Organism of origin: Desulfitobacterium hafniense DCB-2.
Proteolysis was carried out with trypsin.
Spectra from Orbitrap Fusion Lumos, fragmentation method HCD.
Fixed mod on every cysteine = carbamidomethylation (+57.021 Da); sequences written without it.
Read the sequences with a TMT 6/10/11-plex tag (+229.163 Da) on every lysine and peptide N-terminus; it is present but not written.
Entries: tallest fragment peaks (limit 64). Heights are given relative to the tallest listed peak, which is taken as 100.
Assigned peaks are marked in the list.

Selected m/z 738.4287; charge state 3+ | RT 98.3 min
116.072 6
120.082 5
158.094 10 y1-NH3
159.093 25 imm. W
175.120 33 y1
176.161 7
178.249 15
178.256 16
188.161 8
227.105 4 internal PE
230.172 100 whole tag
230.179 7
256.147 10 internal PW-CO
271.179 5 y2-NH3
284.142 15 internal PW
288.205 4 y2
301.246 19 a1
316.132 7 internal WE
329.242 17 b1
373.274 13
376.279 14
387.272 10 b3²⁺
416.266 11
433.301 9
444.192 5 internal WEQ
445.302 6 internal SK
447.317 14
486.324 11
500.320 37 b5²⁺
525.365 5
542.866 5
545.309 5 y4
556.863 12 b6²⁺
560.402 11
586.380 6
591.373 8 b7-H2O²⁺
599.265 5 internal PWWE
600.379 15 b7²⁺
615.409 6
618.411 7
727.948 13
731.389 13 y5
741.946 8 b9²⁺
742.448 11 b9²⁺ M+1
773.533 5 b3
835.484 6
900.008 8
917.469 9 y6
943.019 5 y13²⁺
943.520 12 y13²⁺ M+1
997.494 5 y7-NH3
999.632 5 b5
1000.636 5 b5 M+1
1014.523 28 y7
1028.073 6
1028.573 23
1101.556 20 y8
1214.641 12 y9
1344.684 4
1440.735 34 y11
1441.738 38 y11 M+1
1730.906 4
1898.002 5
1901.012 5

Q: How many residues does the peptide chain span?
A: Number of residues: 14.

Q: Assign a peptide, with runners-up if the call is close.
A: VSKPEISPWWEQIR
Assignment confidence: 99%
Close rivals: nothing close

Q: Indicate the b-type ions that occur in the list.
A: b1, b3, b5, b6, b7 and b9.

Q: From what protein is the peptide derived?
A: Acetolactate synthase (Dhaf_2482, B8FU96), residues 340 to 353.

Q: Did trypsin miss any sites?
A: No.

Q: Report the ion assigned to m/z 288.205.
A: At m/z 288.205 the ion is y2, which denotes the last 2 residues (IR), charge 1+.